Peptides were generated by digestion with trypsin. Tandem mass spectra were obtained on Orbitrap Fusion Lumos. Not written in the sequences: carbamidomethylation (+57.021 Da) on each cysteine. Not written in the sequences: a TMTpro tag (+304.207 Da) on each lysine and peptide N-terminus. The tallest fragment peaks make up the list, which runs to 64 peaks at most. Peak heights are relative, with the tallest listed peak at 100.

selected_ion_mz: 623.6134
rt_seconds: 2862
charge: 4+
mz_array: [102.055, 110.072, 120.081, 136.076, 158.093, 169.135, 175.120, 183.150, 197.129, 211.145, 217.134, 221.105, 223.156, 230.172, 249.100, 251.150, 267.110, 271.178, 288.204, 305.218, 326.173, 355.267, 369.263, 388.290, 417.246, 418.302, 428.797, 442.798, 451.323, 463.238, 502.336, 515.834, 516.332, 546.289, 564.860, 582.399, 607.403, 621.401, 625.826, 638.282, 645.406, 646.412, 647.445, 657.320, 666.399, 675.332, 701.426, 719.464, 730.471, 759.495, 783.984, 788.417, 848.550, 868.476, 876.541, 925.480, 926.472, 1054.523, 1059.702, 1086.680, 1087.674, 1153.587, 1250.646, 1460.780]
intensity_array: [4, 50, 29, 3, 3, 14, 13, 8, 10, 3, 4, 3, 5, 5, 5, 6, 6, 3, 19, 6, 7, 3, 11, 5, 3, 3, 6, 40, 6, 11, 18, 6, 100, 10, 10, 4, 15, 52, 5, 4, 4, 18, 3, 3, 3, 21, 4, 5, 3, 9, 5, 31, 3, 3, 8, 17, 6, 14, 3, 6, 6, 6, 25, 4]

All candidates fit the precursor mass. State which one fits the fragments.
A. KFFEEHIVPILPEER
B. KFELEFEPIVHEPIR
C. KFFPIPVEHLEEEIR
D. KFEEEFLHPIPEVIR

KFFPIPVEHLEEEIR, option C. Matches among the b and y ions: 5 for A, 4 for B, 20 for C and 4 for D.

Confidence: 99%
Fragment ions: 516.332 b3++; 621.401 b5++; 110.072 imm H; 442.798 b2++; 788.417 y6; 120.081 imm F; 1250.646 y10; 675.332 y5; 288.204 y2; 925.480 y7; 169.135 internal-PV-CO; 1054.523 y8; 175.120 y1; 369.263 b1++; 463.238 y7++; 564.860 b4++; 546.289 y4; 197.129 internal-PV; 183.150 internal-PI-CO; 326.173 internal-PVE; 1153.587 y9; 251.150 internal-HL; 305.218 tag ion; 267.110 internal-EH; 783.984 b8++; 249.100 internal-EH-H2O; 719.464 b7++; 223.156 internal-HL-CO; 625.826 y10++; 1460.780 y12; 102.055 imm E; 211.145 internal-PI; 417.246 y3; 657.320 y5-H2O; 158.093 y1-NH3; 271.178 y2-NH3